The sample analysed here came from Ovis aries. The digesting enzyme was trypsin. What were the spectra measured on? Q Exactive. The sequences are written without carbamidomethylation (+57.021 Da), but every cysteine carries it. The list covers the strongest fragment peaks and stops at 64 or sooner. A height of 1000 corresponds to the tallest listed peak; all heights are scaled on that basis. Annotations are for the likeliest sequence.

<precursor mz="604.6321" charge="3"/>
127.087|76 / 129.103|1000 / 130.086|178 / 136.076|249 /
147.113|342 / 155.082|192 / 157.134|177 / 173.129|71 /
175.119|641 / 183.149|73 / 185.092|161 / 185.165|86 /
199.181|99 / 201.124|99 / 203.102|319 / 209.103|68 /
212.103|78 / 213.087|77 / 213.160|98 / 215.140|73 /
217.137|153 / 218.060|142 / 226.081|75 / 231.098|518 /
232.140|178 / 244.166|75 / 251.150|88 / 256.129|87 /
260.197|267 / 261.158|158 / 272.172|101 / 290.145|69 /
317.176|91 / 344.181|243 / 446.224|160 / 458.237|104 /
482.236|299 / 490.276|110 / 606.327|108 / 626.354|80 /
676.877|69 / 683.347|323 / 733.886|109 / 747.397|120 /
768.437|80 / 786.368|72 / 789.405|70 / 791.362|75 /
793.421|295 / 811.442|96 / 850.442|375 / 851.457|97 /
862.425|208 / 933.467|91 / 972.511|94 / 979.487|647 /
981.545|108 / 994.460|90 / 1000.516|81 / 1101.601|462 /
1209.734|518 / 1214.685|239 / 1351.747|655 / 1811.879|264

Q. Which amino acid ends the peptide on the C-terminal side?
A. It is arginine (R).

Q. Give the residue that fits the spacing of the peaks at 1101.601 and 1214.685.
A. The distance between the peaks is 113.084, which fits the residue mass of leucine or isoleucine (L/I), 113.084.

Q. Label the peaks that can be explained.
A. 175.12 = y1 +R; 232.14 = y2 +G; 458.24 = y4 +PE; 1101.60 = y10; 1214.69 = y11 +L; 1351.75 = y12 +H; 733.89 = y13^2+ +D; 218.06 = b2 +GC; 789.41 = y14-NH3^2+; 1811.88 = precursor

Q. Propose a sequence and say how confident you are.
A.
1) GCQDHLTLSVSRPEGR [secure, 99%]
Likely co-fragmented peptide: TEEGPTLSYGR (2+), giving 231.10 = b2; 482.24 = y4; 793.42 = y7; 850.44 = y8; 979.49 = y9